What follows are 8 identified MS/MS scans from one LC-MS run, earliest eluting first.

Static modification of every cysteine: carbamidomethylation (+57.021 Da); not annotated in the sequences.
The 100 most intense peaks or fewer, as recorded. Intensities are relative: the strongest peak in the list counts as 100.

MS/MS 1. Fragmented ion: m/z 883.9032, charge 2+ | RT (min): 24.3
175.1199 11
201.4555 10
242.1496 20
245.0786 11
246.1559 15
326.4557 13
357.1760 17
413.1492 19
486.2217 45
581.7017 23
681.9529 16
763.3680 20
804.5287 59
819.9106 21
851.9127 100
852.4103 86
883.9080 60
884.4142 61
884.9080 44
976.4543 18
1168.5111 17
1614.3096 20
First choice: LQDEIQNM[+15.9949]KEEM[+15.9949]AR (probable)
PTMs: oxidation on M8 and oxidation on M12 | Elemental formula: C70H119N21O28S2 | Precursor mass error: -3.2 ppm | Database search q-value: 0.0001 | From protein: Vimentin (Vim, P20152) | Residues: 365-378 | Protein's organism: Mus musculus | Residues whose order the peaks leave open: L1-Q2, Q6-M12
Peak annotations:
- 175.1199: y1
- 246.1559: y2
- 1168.5111: y9
- 242.1496: b2
- 357.1760: b3
- 486.2217: b4
- 976.4543: y8-CH4SO
- 851.9127: parent-CH4SO^2+
- 883.9080: parent^2+
- 852.4103: parent-CH4SO^2+ isotope
- 884.4142: parent^2+ isotope
- 884.9080: parent^2+ 2nd isotope

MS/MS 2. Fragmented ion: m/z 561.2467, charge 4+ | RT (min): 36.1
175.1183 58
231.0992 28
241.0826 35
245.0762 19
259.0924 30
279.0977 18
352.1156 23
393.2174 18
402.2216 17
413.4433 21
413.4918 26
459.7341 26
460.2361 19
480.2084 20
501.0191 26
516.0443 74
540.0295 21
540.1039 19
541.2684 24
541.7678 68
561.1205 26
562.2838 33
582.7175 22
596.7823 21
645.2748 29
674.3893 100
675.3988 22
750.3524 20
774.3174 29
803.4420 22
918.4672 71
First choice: KEEEEEEEEYDEGSNLKR (probable)
PTMs: none | Elemental formula: C91H140N24O42 | Precursor mass error: +0.9 ppm | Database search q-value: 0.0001 | From protein: Malectin (Mlec, Q6ZQI3) | Residues: 229-246 | Protein's organism: Mus musculus | Residues whose order the peaks leave open: K1-E5, G13-K17
Peak annotations:
- 175.1183: y1
- 674.3893: y6
- 803.4420: y7
- 402.2216: y7^2+
- 918.4672: y8
- 459.7341: y8^2+
- 541.2684: y9^2+
- 645.2748: b5
- 774.3174: b6
- 393.2174: y7-H2O^2+
- 596.7823: y10-H2O^2+
- 231.0992: internal EE-CO
- 241.0826: internal EE-H2O
- 245.0762: internal DE
- 259.0924: internal EE
- 279.0977: internal YD
- 460.2361: y8^2+ isotope
- 675.3988: y6 isotope

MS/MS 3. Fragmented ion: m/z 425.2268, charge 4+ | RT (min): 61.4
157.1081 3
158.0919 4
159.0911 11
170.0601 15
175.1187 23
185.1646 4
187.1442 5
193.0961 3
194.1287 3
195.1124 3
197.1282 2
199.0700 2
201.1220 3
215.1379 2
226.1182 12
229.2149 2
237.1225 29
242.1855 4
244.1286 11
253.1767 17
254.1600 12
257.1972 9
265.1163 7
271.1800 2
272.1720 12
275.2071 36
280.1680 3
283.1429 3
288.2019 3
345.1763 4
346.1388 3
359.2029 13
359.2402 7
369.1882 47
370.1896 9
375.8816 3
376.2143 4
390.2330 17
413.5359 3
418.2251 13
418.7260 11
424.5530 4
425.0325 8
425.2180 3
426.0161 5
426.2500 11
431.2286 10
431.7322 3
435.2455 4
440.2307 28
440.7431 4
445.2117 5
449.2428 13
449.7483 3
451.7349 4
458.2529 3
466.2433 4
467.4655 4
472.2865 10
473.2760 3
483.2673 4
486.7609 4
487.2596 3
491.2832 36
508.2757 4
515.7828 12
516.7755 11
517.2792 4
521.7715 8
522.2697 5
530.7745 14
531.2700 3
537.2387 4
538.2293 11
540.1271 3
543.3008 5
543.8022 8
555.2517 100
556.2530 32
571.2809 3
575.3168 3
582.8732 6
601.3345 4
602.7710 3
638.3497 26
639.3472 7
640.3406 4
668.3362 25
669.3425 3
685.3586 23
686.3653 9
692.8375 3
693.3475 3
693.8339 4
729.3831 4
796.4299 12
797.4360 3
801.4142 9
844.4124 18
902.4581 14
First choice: RPDADLKTYFTDKK (confident)
PTMs: none | Elemental formula: C76H120N20O24 | Precursor mass error: -0.2 ppm | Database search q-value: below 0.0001 | From protein: Calnexin (Canx, P35564) | Residues: 222-235 | Protein's organism: Mus musculus | Residues whose order the peaks leave open: R1-P2, A4-D5
Peak annotations:
- 275.2071: y2
- 390.2330: y3
- 491.2832: y4
- 638.3497: y5
- 801.4142: y6
- 902.4581: y7
- 451.7349: y7^2+
- 515.7828: y8^2+
- 254.1600: b2
- 369.1882: b3
- 555.2517: b5
- 668.3362: b6
- 796.4299: b7
- 449.2428: b8^2+
- 530.7745: b9^2+
- 257.1972: y2-H2O
- 473.2760: y4-H2O
- 537.2387: b5-H2O
- 538.2293: b5-NH3
- 521.7715: b9-H2O^2+
- 640.3406: a6
- 237.1225: internal TY-CO
- 242.1855: internal LK
- 244.1286: internal DK
- 265.1163: internal TY
- 345.1763: internal TDK
- 370.1896: b3 isotope
- 449.7483: b8^2+ isotope
- 522.2697: b9-H2O^2+ isotope
- 556.2530: b5 isotope
- 639.3472: y5 isotope
- 669.3425: b6 isotope
- 797.4360: b7 isotope

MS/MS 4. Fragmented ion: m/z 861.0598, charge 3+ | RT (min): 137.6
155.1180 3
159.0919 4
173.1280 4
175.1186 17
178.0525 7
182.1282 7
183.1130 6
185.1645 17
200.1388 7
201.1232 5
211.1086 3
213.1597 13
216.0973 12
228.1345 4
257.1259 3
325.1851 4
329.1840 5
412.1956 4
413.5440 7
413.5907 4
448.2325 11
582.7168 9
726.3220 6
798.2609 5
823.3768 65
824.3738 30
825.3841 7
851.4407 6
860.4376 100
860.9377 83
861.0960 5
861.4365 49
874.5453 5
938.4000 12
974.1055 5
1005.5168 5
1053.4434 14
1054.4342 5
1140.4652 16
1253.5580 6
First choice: VLEDEEGAKDIELSDDPYDCIR (probable)
PTMs: only the fixed ones | Elemental formula: C108H169N27O44S | Precursor mass error: +1.5 ppm | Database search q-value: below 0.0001 | From protein: Exosome complex exonuclease RRP42 (Exosc7, Q9D0M0) | Residues: 170-191 | Protein's organism: Mus musculus | Residues whose order the peaks leave open: V1-L2, E3-E12, Y18-D19, C20-I21
Peak annotations:
- 175.1186: y1
- 448.2325: y3
- 726.3220: y5
- 823.3768: y6
- 412.1956: y6^2+
- 938.4000: y7
- 1053.4434: y8
- 1140.4652: y9
- 1253.5580: y10
- 213.1597: b2
- 185.1645: a2
- 173.1280: internal LS-CO
- 183.1130: internal LS-H2O
- 200.1388: internal AK
- 201.1232: internal LS
- 824.3738: y6 isotope
- 825.3841: y6 2nd isotope

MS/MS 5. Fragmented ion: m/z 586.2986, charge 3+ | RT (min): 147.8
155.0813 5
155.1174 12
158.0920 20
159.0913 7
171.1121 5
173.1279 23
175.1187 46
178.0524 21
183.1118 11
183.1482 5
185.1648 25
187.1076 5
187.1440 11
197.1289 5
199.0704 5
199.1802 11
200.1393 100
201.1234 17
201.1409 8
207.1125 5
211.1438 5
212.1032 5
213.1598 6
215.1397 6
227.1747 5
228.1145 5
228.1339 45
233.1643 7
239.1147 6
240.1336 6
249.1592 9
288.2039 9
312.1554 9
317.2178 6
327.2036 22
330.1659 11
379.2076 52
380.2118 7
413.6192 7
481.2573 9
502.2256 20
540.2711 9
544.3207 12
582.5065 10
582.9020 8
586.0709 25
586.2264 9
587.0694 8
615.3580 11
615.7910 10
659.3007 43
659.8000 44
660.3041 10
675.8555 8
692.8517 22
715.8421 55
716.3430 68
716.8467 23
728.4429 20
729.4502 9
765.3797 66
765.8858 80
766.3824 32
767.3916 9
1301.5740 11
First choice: NIVLSGGSTMFRDFGR (probable)
PTMs: none | Elemental formula: C76H121N23O23S | Precursor mass error: +0.8 ppm | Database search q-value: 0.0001 | From protein: Actin-related protein 3 (Actr3, Q99JY9) | Residues: 318-333 | Protein's organism: Mus musculus | Residues whose order the peaks leave open: N1-I2, G6-D13, F14-G15
Peak annotations:
- 175.1187: y1
- 379.2076: y3
- 615.7910: y11^2+
- 659.3007: y12^2+
- 715.8421: y13^2+
- 765.3797: y14^2+
- 228.1339: b2
- 327.2036: b3
- 158.0920: y1-NH3
- 200.1393: a2
- 173.1279: internal LS-CO
- 183.1118: internal LS-H2O
- 185.1648: internal IV-CO
- 201.1234: internal LS
- 213.1598: internal IV
- 201.1409: a2 isotope
- 380.2118: y3 isotope
- 659.8000: y12^2+ isotope
- 660.3041: y12^2+ 2nd isotope
- 716.3430: y13^2+ isotope
- 716.8467: y13^2+ 2nd isotope
- 765.8858: y14^2+ isotope
- 766.3824: y14^2+ 2nd isotope

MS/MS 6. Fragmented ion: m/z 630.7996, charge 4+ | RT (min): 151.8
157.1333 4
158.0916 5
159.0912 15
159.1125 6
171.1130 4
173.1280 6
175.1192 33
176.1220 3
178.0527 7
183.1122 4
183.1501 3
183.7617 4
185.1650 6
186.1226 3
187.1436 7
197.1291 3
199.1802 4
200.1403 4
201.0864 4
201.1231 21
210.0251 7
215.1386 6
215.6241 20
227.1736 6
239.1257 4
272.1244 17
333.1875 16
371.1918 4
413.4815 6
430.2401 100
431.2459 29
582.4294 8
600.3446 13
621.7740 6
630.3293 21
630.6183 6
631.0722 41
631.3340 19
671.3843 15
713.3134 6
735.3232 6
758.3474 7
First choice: AAEVWM[+15.9949]DEYKHFYYAAVPSAR (probable)
PTMs: oxidation on M6 | Elemental formula: C117H162N28O33S | Precursor mass error: +4.5 ppm | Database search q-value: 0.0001 | From protein: Polypeptide N-acetylgalactosaminyltransferase 2 (Galnt2, Q6PB93) | Residues: 383-403 | Protein's organism: Mus musculus | Residues whose order the peaks leave open: A1-E3, W5-Y14, A16-V17, S19-A20
Peak annotations:
- 175.1192: y1
- 333.1875: y3
- 430.2401: y4
- 215.6241: y4^2+
- 600.3446: y6
- 671.3843: y7
- 272.1244: b3
- 371.1918: b4
- 158.0916: y1-NH3
- 171.1130: internal AV
- 197.1291: internal VP
- 201.0864: internal AE
- 159.0912: immonium W
- 176.1220: y1 isotope
- 431.2459: y4 isotope

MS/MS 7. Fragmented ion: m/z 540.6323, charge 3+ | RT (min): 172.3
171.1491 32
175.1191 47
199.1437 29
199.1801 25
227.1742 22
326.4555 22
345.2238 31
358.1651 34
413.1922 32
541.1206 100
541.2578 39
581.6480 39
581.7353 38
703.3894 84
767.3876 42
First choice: VVLLEDLAFQM[+15.9949]GLR (probable)
PTMs: oxidation on M11 | Elemental formula: C73H122N18O21S | Precursor mass error: -0.1 ppm | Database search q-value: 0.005 | From protein: DDRGK domain-containing protein 1 (Ddrgk1, Q80WW9) | Residues: 229-242 | Protein's organism: Mus musculus | Residues whose order the peaks leave open: L3-A8, F9-M11, G12-L13
Peak annotations:
- 175.1191: y1
- 345.2238: y3
- 767.3876: y6
- 199.1437: b2
- 703.3894: y6-CH4SO
- 171.1491: a2

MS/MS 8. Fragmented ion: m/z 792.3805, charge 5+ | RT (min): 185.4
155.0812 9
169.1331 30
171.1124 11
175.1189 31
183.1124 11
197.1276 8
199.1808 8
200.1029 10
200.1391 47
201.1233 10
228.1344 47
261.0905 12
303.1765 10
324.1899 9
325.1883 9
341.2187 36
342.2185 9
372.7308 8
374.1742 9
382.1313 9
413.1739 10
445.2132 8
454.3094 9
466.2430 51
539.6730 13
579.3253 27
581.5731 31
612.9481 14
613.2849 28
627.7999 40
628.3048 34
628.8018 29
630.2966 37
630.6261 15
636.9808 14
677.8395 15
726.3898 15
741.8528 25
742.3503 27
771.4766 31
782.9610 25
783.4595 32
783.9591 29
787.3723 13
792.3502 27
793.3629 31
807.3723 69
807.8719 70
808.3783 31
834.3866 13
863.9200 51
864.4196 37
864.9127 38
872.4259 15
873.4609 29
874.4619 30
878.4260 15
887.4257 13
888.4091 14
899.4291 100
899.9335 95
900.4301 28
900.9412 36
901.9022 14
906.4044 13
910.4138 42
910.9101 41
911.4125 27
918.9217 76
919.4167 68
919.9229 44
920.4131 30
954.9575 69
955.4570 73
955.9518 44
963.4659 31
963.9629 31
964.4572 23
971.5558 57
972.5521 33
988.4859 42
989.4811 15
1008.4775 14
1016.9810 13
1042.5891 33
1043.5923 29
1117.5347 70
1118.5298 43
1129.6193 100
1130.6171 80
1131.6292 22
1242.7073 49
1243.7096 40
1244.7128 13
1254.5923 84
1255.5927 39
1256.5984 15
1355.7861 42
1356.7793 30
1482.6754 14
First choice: LGSDEKEIM[+15.9949]KELM[+15.9949]ENGPVQALMEVHEDFFLYQR (confident)
PTMs: oxidation on M9 and oxidation on M13 | Elemental formula: C173H269N43O57S3 | Precursor mass error: +0.7 ppm | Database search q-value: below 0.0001 | From protein: Tubulointerstitial nephritis antigen-like (Tinagl1, Q99JR5) | Residues: 345-377 | Protein's organism: Mus musculus | Residues whose order the peaks leave open: L1-G2, S3-I8, M9-G16, P17-V18, E23-V24
Peak annotations:
- 175.1189: y1
- 303.1765: y2
- 466.2430: y3
- 579.3253: y4
- 726.3898: y5
- 873.4609: y6
- 988.4859: y7
- 1117.5347: y8
- 1254.5923: y9
- 627.7999: y9^2+
- 741.8528: y11^2+
- 807.3723: y12^2+
- 863.9200: y13^2+
- 899.4291: y14^2+
- 963.4659: y15^2+
- 171.1124: b2
- 872.4259: b8
- 918.9217: b16^2+
- 612.9481: b16^3+
- 1016.9810: b18^2+
- 954.9575: y15-NH3^2+
- 613.2849: b6-NH3
- 630.2966: b11-NH3^2+
- 910.4138: b16-NH3^2+
- 1008.4775: b18-NH3^2+
- 155.0812: internal GP
- 169.1331: internal PV-CO
- 197.1276: internal PV
- 200.1029: internal QA
- 261.0905: internal ME
- 325.1883: internal PVQ
- 374.1742: internal LME
- 445.2132: internal ALME
- 628.3048: y9^2+ isotope
- 628.8018: y9^2+ 2nd isotope
- 742.3503: y11^2+ isotope
- 807.8719: y12^2+ isotope
- 808.3783: y12^2+ 2nd isotope
- 864.4196: y13^2+ isotope
- 874.4619: y6 isotope
- 899.9335: y14^2+ isotope
- 900.4301: y14^2+ 2nd isotope
- 910.9101: b16-NH3^2+ isotope
- 911.4125: b16-NH3^2+ 2nd isotope
- 919.4167: b16^2+ isotope
- 919.9229: b16^2+ 2nd isotope
- 955.4570: y15-NH3^2+ isotope
- 955.9518: y15-NH3^2+ 2nd isotope
- 963.9629: y15^2+ isotope
- 964.4572: y15^2+ 2nd isotope
- 989.4811: y7 isotope
- 1118.5298: y8 isotope
- 1255.5927: y9 isotope
- 1256.5984: y9 2nd isotope
Apparently also in the isolation window: QVLLSAAEAAEVILR (2+, m/z 791.96): b2 228.1344, b3 341.2187, y7 771.4766, y9 971.5558, y10 1042.5891, y11 1129.6193, y12 1242.7073, y13 1355.7861

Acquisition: organism=Mus musculus. Lysates were immunoprecipitated with anti-phosphotyrosine beads, run on SDS-PAGE and digested in-gel with trypsin. Peptides were separated on a nanoLC C18 column (205 min gradient) and analysed on a Q Exactive in positive mode with data-dependent MS/MS. Proteolysis: trypsin. MS instrument: Q Exactive.